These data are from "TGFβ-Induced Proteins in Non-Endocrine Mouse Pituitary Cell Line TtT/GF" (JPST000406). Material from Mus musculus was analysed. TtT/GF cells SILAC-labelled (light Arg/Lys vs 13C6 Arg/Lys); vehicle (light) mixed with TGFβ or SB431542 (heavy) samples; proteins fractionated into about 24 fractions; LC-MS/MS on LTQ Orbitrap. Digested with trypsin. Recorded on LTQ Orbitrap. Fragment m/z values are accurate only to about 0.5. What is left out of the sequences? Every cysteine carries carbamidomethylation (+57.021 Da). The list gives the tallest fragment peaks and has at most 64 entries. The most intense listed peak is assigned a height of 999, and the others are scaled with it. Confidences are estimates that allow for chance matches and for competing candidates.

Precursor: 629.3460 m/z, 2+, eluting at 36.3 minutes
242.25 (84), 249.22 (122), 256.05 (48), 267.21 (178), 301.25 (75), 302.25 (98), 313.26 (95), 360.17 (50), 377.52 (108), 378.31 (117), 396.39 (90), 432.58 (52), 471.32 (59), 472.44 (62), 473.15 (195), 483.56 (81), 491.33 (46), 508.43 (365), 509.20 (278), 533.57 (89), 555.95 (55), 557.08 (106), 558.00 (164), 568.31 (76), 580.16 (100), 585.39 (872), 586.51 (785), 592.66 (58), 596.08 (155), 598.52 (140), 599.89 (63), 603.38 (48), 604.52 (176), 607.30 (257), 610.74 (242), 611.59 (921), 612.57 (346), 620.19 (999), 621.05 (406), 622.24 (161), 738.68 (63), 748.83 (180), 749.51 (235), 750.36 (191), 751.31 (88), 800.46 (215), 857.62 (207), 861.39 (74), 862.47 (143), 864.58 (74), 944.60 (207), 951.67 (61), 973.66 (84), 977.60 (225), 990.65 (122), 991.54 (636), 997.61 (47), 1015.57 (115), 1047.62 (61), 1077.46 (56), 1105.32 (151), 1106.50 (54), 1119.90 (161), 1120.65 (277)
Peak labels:
- y4+, 508.43
- y6+ +LQ, 749.51
- y7+ +I, 862.47
- y8+ +E, 991.54
- y9+ +E, 1120.65
- b2+ +HE, 267.21
- b3+ +E, 396.39
- b7+, 864.58
- b8+ +L, 977.60
- y8-H2O+, 973.66
- b2-H2O+, 249.22
- b3-H2O+, 378.31
- precursor-H2O++, 620.19
Candidate: HEEILQNLQK[Label:13C(6)] [firm]
PTMs: a heavy SILAC label on K10; Theoretical neutral mass: 1256.6820 Da; Matched intensity: 29%; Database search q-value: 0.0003; Observed mass: 1256.677 Da